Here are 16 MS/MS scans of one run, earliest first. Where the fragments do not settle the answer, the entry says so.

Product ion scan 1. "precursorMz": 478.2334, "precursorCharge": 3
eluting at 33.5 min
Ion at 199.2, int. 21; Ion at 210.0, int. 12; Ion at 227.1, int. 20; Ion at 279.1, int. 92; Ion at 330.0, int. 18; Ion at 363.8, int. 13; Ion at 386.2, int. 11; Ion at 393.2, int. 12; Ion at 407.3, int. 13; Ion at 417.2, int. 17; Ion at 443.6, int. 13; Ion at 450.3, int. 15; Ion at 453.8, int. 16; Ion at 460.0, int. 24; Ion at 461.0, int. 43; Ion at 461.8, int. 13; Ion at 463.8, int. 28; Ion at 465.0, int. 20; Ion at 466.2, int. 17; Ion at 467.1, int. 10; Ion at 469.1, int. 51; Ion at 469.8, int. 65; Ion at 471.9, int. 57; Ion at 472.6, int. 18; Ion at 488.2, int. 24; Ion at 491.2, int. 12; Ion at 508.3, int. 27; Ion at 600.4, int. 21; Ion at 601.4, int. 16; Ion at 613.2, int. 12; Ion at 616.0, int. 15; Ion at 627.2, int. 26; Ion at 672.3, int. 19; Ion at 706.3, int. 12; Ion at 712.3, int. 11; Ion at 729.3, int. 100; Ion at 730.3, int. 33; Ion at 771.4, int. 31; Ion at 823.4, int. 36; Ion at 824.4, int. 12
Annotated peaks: 417.2 [y(4)]; 488.2 [y(5) +A]; 706.3 [y(7) +SM]; 393.2 [b(4)]; 450.3 [b(5) +G]; 613.2 [b(6) +Y]; 363.8 [b(7)^2+ +L]; 407.3 [b(8)^2+ +S]; 508.3 [b(10)^2+ +MA]; 463.8 [b(9)-H2O^2+]; 471.9 [prec-H2O^3+]
Sequence: HTGPGYLSMANAGR at M+1
Certainty: almost certain, 99%
Measured neutral mass: 1431.678 Da (M+1 peak)
Residues the ladder does not order: H1-P4, N11-R14

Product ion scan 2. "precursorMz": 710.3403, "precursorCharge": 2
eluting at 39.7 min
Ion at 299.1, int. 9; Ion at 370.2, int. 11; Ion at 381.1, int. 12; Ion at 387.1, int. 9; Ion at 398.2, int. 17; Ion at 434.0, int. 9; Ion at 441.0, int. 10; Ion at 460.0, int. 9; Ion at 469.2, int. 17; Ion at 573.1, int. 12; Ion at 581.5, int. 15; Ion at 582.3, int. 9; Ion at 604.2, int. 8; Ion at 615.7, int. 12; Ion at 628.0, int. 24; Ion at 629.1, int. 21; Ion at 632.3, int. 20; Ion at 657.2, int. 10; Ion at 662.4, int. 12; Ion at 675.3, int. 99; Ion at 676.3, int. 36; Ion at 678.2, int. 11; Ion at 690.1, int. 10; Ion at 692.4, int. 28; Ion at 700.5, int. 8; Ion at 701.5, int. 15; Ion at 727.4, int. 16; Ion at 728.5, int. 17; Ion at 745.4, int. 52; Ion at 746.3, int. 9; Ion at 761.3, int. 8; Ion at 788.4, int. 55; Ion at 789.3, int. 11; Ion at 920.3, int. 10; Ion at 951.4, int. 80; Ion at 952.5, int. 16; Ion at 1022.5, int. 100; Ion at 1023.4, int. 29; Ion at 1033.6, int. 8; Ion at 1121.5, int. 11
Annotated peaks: 675.3 [y(7)]; 788.4 [y(8) +I]; 951.4 [y(9) +Y]; 1022.5 [y(10) +A]; 1121.5 [y(11) +V]; 299.1 [b(3) +SPN]; 398.2 [b(4) +V]; 469.2 [b(5) +A]; 632.3 [b(6) +Y]; 745.4 [b(7) +I]; 657.2 [y(7)-H2O]; 381.1 [b(4)-NH3]; 727.4 [b(7)-H2O]; 370.2 [a(4)]; 604.2 [a(6)]; 701.5 [prec-H2O^2+]; 676.3 [y(7) iso1]; 746.3 [b(7) iso1]; 789.3 [y(8) iso1]; 952.5 [y(9) iso1]; 1023.4 [y(10) iso1]
Sequence: SPNVAYIPSGDN[Deamidated]GK
Certainty: more likely than not, 80%
Measured neutral mass: 1418.666 Da

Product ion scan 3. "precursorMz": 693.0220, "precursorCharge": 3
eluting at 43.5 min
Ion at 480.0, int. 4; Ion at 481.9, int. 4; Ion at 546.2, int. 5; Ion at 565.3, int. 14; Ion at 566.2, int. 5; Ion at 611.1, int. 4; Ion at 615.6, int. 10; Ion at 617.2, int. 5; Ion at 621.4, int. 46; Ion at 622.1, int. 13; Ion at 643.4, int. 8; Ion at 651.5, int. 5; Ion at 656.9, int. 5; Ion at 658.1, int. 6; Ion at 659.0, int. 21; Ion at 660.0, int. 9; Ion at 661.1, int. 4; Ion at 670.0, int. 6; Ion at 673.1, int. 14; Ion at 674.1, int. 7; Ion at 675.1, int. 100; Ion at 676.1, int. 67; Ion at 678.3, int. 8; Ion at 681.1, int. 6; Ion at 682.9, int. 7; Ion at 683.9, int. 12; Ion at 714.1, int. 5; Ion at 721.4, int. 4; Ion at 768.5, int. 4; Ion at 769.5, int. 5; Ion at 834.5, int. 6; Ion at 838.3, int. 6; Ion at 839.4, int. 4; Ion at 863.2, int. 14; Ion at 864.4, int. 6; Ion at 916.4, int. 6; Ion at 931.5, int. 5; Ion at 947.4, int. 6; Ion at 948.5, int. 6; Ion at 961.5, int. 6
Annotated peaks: 961.5 [y(8)]; 565.3 [y(10)^2+ +PA]; 678.3 [y(12)^2+ +PE]; 714.1 [y(13)^2+ +A]; 834.5 [y(15)^2+ +LQ]; 863.2 [y(16)^2+ +G]; 931.5 [y(17)^2+ +H]; 621.4 [y(17)^3+]; 659.0 [y(18)^3+ +L]; 721.4 [b(7)]; 947.4 [b(9) +PE]
Sequence: TLHGLQAPEPASHTLFNDK at M+1
Certainty: highly likely, 90%
Measured neutral mass: 2076.044 Da (M+1 peak)
Residues the ladder does not order: L5-Q6, P8-E9, P10-A11, S12-K19

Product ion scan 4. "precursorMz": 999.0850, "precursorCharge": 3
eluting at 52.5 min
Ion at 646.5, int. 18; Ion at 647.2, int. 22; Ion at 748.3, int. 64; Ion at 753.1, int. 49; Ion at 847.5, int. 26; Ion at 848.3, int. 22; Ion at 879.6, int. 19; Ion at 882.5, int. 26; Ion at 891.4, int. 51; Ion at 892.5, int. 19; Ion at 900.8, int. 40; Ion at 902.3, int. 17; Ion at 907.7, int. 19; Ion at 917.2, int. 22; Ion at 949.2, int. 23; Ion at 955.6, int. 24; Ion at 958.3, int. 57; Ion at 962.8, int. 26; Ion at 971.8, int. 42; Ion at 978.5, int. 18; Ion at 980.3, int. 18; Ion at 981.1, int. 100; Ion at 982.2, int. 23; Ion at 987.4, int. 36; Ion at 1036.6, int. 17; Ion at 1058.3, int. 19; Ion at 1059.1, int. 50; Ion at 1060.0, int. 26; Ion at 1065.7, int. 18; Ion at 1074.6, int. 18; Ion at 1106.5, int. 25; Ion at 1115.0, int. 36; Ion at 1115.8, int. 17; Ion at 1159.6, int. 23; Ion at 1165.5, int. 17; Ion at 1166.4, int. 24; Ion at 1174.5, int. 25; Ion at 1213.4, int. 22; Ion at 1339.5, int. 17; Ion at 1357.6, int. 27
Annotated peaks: 647.2 [y(7)]; 748.3 [y(8) +T]; 847.5 [y(9) +V]; 646.5 [y(15)^2+]; 753.1 [y(18)^2+ +GGV]; 891.4 [y(21)^2+ +GGY]; 955.6 [y(22)^2+ +Q]; 1213.4 [b(11)]; 1074.6 [b(23)^2+]; 1174.5 [b(25)^2+ +VT]; 882.5 [y(21)-H2O^2+]; 1115.0 [b(24)-H2O^2+]; 1165.5 [b(25)-H2O^2+]; 1065.7 [y(24)^2+ or b(23)-H2O^2+]
Sequence: DFGSENTNGYQGGYGGVGSGDGAVTGGGDGER at M+1
Certainty: highly likely, 90%
Measured neutral mass: 2994.233 Da (M+1 peak)
Residues the ladder does not order: D1-Y10, G12-Y14, G15-V17, G18-A23, G26-R32

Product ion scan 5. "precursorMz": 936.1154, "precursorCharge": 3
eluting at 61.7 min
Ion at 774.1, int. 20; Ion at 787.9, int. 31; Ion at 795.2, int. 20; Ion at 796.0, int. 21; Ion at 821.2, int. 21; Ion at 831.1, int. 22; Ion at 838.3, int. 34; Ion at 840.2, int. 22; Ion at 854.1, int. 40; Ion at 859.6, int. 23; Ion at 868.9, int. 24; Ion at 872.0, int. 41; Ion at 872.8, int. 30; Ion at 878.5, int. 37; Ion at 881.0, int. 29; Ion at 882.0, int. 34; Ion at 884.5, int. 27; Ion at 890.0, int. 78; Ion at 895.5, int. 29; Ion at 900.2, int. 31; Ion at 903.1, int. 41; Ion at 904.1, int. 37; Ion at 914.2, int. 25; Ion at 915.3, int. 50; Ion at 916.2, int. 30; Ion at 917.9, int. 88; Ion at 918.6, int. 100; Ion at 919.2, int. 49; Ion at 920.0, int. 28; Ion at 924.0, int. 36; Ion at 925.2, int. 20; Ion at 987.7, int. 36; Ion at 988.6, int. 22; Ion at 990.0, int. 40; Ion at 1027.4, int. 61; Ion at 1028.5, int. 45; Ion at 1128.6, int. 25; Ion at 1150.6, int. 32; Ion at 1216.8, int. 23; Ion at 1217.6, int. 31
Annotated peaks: 1027.4 [y(9)]; 1128.6 [y(10) +T]; 868.9 [y(16)^2+]; 796.0 [b(15)^2+]; 890.0 [b(17)^2+ +ST]; 881.0 [b(17)-H2O^2+]; 1028.5 [y(9) iso1]
Sequence: AGDKLDQLDIYDGDASTPVEETVEPK at M+1
Certainty: highly likely, 90%
Measured neutral mass: 2805.324 Da (M+1 peak)
Residues the ladder does not order: A1-I10, Y11-A15, P18-K26

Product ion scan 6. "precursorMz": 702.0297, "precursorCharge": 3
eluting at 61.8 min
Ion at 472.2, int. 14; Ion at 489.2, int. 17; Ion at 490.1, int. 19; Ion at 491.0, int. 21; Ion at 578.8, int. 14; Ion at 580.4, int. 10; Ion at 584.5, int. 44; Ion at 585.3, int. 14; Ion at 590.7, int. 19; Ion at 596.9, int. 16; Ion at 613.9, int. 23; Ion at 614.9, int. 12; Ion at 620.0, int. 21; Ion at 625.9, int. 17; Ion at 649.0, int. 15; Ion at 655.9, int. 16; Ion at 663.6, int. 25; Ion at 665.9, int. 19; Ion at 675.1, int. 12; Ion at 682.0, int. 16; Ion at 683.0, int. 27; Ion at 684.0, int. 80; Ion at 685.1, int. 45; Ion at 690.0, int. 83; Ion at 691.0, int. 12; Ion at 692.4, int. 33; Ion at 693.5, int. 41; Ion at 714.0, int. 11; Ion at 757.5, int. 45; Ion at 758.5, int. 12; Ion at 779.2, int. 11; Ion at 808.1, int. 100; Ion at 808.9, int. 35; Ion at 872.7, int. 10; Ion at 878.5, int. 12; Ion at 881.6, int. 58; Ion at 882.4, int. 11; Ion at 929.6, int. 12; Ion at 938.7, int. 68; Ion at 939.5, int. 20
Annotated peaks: 613.9 [y(11)^2+]; 663.6 [y(12)^2+ +V]; 714.0 [y(13)^2+ +T]; 757.5 [y(14)^2+ +S]; 808.1 [y(15)^2+ +T]; 881.6 [y(16)^2+ +F]; 938.7 [y(17)^2+ +N]; 489.2 [b(5)]; 929.6 [b(18)^2+ or y(17)-H2O^2+]
Sequence: GGINFTSTVANTHLDLDTVK at M+1
Certainty: almost certain, 99%
Measured neutral mass: 2103.067 Da (M+1 peak)
Residues the ladder does not order: G1-I3, A10-K20

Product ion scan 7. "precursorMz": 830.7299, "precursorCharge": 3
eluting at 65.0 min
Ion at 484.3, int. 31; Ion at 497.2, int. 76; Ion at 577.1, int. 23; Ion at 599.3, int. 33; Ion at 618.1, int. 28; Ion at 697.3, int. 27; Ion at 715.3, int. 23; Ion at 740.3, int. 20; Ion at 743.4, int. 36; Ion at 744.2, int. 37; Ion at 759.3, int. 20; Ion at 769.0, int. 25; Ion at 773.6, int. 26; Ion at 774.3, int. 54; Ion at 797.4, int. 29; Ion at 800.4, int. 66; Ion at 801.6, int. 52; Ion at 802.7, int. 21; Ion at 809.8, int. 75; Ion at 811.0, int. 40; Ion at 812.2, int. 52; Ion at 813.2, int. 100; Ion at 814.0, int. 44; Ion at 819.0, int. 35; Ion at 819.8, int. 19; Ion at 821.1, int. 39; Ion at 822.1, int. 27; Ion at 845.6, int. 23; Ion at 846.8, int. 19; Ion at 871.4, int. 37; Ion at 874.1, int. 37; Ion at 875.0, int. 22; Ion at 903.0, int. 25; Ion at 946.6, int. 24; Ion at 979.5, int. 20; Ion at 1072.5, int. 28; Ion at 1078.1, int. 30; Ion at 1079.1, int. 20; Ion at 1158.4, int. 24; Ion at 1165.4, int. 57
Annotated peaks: 484.3 [y(4)]; 599.3 [y(5) +D]; 743.4 [y(7) +GS]; 800.4 [y(8) +G]; 871.4 [y(9) +A]; 618.1 [b(12)^2+]; 774.3 [b(15)^2+ +SLI]; 809.8 [b(16)^2+ +A]; 845.6 [b(17)^2+ +A]; 874.1 [b(18)^2+ +G]; 1158.4 [b(24)^2+]; 1072.5 [b(10)-H2O]
Sequence: ALNC[Carbamidomethyl]LDC[Carbamidomethyl]GGEGSSLIAAGGSDPVLR at M+1
Certainty: highly likely, 90%
Measured neutral mass: 2489.168 Da (M+1 peak)
Residues the ladder does not order: A1-S12, S13-I15, G19-S20, P22-L24

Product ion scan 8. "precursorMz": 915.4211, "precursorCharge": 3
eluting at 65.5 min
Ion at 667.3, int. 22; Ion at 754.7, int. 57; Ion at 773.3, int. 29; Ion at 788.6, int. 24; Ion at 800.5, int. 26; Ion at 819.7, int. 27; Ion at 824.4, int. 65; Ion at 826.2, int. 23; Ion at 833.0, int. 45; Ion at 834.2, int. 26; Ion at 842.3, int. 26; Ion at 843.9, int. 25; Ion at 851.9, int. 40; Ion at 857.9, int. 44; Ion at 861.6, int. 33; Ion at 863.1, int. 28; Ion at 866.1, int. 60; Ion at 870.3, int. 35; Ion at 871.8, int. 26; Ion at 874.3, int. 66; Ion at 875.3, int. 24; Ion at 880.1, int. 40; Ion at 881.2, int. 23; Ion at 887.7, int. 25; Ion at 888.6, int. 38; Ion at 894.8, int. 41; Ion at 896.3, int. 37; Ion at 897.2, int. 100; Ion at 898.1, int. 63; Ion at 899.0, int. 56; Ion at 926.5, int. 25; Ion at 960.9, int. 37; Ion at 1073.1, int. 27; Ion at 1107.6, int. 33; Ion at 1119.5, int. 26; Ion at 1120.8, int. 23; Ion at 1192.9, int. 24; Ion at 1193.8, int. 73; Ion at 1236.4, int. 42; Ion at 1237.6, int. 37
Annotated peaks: 754.7 [y(13)^2+]; 960.9 [y(17)^2+]; 1073.1 [y(19)^2+ +PQ]; 833.0 [y(22)^3+ +DHV]; 824.4 [b(7)]; 1107.6 [b(10) +PGE]; 1236.4 [b(11) +E]; 667.3 [b(12)^2+ +P]; 1192.9 [b(21)^2+]
Sequence: SC[Carbamidomethyl]DHVPQPGEEPC[Carbamidomethyl]PLDPWIAVPDK at M+1
Certainty: about even, 60%
Measured neutral mass: 2743.241 Da (M+1 peak)

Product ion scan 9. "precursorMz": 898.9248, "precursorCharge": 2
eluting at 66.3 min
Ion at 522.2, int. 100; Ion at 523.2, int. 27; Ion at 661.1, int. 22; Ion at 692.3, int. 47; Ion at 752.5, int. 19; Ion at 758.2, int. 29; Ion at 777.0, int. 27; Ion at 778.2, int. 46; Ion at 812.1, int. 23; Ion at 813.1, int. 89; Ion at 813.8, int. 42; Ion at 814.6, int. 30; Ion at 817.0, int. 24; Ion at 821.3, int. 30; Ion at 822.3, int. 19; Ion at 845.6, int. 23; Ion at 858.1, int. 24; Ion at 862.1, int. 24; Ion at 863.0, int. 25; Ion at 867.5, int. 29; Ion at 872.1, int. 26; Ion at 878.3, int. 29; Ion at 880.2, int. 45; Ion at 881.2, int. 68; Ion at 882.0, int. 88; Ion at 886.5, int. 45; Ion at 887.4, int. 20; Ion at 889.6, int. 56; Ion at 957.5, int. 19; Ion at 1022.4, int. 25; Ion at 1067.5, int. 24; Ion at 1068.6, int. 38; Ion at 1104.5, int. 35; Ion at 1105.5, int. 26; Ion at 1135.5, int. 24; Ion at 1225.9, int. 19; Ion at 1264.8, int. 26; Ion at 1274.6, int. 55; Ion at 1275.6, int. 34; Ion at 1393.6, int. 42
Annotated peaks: 522.2 [y(4)]; 692.3 [y(6) +GI]; 821.3 [y(7) +E]; 1135.5 [y(10) +NSL]; 863.0 [y(15)^2+]; 1104.5 [b(10)]; 1274.6 [b(12) +GI]; 758.2 [b(7)-NH3]; 889.6 [prec-H2O^2+]; 523.2 [y(4) iso1]; 822.3 [y(7) iso1]; 1105.5 [b(10) iso1]; 1275.6 [b(12) iso1]
Sequence: ALEEAFNSLEGITC[Carbamidomethyl]NK at M+1
Certainty: less likely, 30%
Measured neutral mass: 1795.835 Da (M+1 peak)

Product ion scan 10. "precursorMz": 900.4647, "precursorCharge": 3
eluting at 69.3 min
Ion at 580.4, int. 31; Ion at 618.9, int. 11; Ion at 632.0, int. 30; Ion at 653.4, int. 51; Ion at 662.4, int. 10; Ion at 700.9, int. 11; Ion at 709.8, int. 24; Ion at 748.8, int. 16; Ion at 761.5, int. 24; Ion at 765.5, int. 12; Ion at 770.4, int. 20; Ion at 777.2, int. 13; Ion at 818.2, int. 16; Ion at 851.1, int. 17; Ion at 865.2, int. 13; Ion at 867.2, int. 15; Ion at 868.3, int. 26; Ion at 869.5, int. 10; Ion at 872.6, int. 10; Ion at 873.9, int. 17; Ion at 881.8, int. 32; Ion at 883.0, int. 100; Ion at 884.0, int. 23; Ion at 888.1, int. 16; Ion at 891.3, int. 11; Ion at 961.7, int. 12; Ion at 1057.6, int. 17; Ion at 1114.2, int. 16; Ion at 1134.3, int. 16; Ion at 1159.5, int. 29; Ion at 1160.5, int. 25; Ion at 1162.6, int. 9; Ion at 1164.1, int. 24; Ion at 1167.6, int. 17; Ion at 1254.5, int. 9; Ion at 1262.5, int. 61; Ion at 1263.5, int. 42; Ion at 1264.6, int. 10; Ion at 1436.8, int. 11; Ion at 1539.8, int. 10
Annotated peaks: 777.2 [y(7)]; 1262.5 [y(12)]; 632.0 [y(12)^2+]; 881.8 [b(9)]; 618.9 [b(12)^2+ +IEL]; 662.4 [b(13)^2+ +S]; 1436.8 [b(14) +L]; 868.3 [b(17)^2+ +PSD]; 961.7 [b(19)^2+ +GE]; 1162.6 [b(23)^2+]; 765.5 [b(8)-NH3]; 653.4 [b(13)-H2O^2+]; 888.1 [b(18)-H2O^2+]; 1263.5 [y(12) iso1]
Sequence: ADGTLKPVVIELSLPSDGEGDTELSR at M+1
Certainty: highly likely, 90%
Measured neutral mass: 2698.372 Da (M+1 peak)
Residues the ladder does not order: A1-V9, I10-L12, P15-D17, G18-E19, G20-E23, L24-R26

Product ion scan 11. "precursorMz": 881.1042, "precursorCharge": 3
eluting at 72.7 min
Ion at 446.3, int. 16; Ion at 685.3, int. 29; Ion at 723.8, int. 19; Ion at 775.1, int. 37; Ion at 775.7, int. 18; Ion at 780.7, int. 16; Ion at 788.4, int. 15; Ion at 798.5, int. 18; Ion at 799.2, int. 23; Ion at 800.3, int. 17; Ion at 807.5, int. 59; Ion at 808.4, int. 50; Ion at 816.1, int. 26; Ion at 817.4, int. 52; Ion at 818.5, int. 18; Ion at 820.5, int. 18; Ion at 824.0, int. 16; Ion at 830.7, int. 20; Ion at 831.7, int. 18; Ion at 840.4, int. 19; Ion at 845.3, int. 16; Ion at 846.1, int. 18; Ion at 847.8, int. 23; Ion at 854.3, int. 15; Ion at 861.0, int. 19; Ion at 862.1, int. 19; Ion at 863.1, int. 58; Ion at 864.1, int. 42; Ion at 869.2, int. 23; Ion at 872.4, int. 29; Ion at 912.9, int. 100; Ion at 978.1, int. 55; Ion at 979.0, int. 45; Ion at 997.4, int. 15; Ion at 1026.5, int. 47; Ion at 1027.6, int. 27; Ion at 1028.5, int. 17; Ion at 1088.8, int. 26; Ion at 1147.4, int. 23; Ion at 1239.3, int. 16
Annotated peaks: 446.3 [y(4)]; 817.4 [y(8)]; 807.5 [y(16)^2+]; 912.9 [y(18)^2+ +PL]; 978.1 [y(19)^2+ +M]; 685.3 [b(7)]; 1026.5 [b(10) +MPL]; 997.4 [b(20)^2+]; 1147.4 [b(23)^2+ +SIV]; 818.5 [y(8) iso1]
Sequence: SAGQNQVMPLPGLGDEDLGNSIVEAK at M+2
Certainty: highly likely, 90%
Measured neutral mass: 2640.291 Da (M+2 peak)
Residues the ladder does not order: S1-V7, P9-L10, P11-L18, G19-N20, S21-I22, E24-K26

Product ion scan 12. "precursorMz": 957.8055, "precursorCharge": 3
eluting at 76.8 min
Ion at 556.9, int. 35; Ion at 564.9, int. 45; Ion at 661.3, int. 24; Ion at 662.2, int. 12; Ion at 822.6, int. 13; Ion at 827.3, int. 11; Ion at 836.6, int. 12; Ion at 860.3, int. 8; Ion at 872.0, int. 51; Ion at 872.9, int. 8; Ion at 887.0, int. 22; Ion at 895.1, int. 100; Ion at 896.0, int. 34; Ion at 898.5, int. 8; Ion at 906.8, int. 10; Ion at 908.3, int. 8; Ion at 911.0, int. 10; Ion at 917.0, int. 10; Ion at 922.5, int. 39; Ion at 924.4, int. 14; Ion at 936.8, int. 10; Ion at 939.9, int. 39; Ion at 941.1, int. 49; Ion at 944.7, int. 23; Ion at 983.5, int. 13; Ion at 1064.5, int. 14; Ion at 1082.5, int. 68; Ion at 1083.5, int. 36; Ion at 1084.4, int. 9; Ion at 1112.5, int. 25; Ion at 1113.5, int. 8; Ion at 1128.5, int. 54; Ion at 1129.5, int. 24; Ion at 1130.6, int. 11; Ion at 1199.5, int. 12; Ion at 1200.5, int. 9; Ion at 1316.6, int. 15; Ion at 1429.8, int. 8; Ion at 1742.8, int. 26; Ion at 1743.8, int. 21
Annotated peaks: 1128.5 [y(10)]; 564.9 [y(10)^2+]; 1199.5 [y(11) +A]; 895.1 [y(16)^2+]; 944.7 [y(17)^2+ +V]; 983.5 [b(9)]; 1082.5 [b(10) +V]; 836.6 [b(15)^2+]; 1742.8 [b(16) +A]; 872.0 [b(16)^2+]; 1064.5 [b(10)-H2O]; 827.3 [b(15)-H2O^2+]; 1429.8 [a(13)]; 1083.5 [b(10) iso1]; 1129.5 [y(10) iso1]; 1200.5 [y(11) iso1]; 1743.8 [b(16) iso1]
Sequence: IQTPTDEVVVPYDTLAPPPEDLDAM[Oxidation]K at M+1
Certainty: about even, 60%
Measured neutral mass: 2870.395 Da (M+1 peak)

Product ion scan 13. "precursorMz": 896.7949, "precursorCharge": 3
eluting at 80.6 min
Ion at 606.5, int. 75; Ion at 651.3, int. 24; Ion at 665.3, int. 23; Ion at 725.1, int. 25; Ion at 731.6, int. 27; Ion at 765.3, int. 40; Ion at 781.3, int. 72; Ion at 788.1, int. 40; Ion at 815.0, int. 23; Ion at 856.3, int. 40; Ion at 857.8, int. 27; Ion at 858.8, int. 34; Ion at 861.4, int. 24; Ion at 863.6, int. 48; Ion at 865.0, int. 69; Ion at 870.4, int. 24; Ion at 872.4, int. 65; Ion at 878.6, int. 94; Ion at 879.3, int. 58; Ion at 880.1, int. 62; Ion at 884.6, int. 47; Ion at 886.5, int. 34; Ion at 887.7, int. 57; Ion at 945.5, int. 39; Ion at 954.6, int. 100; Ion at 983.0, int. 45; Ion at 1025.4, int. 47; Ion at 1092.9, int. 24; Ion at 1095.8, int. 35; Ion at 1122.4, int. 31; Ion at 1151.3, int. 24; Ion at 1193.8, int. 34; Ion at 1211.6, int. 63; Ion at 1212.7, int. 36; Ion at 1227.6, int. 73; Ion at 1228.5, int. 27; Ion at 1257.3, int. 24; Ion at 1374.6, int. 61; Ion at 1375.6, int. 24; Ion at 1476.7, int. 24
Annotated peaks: 887.7 [y(9)]; 1211.6 [y(13)]; 606.5 [y(13)^2+]; 858.8 [y(25)^3+]; 665.3 [b(12)^2+]; 1476.7 [b(13) +F]; 872.4 [b(16)^2+ +PGI]; 1092.9 [b(21)^2+]; 1257.3 [b(25)^2+]; 870.4 [y(9)-NH3]; 1212.7 [y(13) iso1]
Sequence: IGHSNQGNNMYLFPGIGLGTLLSGAR at M+1
Certainty: about even, 60%
Measured neutral mass: 2687.363 Da (M+1 peak)

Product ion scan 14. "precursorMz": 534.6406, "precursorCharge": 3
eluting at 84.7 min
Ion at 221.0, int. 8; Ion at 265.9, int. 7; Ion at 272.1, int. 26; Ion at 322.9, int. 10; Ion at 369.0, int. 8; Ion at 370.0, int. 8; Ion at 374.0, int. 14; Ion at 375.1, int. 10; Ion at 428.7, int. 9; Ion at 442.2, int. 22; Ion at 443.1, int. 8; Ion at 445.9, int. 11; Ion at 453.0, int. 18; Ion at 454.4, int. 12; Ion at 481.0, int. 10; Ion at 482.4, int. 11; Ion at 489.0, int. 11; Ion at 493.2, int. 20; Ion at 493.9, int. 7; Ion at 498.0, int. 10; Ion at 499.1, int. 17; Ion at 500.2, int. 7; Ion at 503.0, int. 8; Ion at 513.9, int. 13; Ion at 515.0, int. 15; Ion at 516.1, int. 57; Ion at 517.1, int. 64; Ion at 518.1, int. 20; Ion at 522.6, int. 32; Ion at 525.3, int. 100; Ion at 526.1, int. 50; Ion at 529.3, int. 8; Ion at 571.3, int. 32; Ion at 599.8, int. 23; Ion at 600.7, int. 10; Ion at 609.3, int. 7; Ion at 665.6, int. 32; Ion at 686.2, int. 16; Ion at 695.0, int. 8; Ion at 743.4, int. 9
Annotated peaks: 272.1 [y(2) +PR]; 442.2 [y(4) +GL]; 529.3 [y(5) +S]; 695.0 [y(14)^2+]; 454.4 [b(5)]; 525.3 [b(6) +A]; 743.4 [b(8) +AF]; 428.7 [b(9)^2+ +L]; 493.2 [b(10)^2+ +E]; 665.6 [b(14)^2+]; 571.3 [b(12)-H2O^2+]; 443.1 [y(4) iso1]
Sequence: VLAAVAAFLESSGLPR at M+1
Certainty: almost certain, 99%
Measured neutral mass: 1600.900 Da (M+1 peak)
Residues the ladder does not order: V1-L2, A3-V5, A7-F8, G13-L14, P15-R16

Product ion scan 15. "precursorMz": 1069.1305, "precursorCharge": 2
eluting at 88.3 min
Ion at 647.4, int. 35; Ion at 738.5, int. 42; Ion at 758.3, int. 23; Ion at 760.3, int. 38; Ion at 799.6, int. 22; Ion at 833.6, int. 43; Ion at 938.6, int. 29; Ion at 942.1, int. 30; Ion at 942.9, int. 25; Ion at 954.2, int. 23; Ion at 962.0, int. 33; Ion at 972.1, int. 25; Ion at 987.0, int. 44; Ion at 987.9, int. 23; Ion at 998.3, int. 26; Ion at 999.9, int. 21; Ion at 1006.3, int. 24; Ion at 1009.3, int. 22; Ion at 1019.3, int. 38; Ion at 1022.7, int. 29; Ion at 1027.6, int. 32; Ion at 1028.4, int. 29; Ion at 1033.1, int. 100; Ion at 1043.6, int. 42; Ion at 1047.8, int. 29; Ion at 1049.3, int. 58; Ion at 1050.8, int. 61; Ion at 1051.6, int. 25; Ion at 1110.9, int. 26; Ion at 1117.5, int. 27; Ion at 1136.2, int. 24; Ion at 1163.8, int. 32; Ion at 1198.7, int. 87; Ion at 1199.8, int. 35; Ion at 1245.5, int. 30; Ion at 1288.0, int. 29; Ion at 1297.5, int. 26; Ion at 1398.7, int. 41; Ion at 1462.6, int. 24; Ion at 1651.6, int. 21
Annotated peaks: 647.4 [y(7)]; 760.3 [y(8) +L]; 1198.7 [y(12)]; 1398.7 [y(14) +LS]; 962.0 [y(19)^2+]; 738.5 [b(7)]; 938.6 [b(9) +LS]; 833.6 [b(8)-H2O]; 1199.8 [y(12) iso1]
Sequence: LTPLAIELSEPVILGGLTTAK at M+1
Certainty: about even, 60%
Measured neutral mass: 2136.246 Da (M+1 peak)

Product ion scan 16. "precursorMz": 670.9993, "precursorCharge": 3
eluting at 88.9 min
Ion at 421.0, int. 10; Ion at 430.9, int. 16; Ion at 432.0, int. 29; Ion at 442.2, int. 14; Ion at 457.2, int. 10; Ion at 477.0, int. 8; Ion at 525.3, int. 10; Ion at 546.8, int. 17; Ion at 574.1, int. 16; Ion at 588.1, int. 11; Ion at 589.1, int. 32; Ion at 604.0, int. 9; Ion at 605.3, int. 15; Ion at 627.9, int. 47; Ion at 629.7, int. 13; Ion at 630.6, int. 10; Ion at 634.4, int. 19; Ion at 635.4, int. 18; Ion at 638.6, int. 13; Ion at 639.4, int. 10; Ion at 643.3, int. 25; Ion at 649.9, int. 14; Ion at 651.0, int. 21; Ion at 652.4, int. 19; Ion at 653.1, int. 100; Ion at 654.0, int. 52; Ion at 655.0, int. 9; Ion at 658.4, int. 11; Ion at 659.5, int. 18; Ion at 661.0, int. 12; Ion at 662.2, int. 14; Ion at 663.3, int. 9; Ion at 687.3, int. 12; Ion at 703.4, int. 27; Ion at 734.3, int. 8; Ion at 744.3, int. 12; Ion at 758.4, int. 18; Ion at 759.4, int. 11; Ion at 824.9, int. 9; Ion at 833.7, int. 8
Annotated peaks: 605.3 [y(5)]; 734.3 [y(6) +E]; 662.2 [y(11)^2+]; 833.7 [y(14)^2+ +DDL]; 546.8 [b(9)^2+]; 703.4 [b(12)^2+ +LAE]; 653.1 [y(11)-H2O^2+]; 442.2 [y(4) or b(4)-H2O]
Sequence: TNEDDLYQILAEYGPLR at M+1
Certainty: more likely than not, 65%
Measured neutral mass: 2009.976 Da (M+1 peak)

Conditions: Only two runs are present: one labelled as a control and one labelled 'PDSSalt', probably a salt treatment or a different sample type. The proteins had been digested by trypsin. Precursor fragmentation: CID. Fragment m/z values are accurate only to about 0.5.